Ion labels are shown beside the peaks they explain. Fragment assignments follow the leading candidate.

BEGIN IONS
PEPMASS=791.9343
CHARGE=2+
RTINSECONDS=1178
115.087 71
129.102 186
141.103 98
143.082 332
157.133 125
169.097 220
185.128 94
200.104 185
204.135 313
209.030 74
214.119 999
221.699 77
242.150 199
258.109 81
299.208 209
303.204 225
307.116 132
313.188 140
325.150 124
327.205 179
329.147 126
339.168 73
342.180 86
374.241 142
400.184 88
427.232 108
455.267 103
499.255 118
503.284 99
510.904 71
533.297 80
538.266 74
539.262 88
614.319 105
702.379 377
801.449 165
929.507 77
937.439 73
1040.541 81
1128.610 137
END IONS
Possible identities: not identified
Neutral mass: 1581.854 Da

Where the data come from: Organism(s): Nitrospira moscoviensis. Peptides were generated by digestion with trypsin. Instrument | Q Exactive.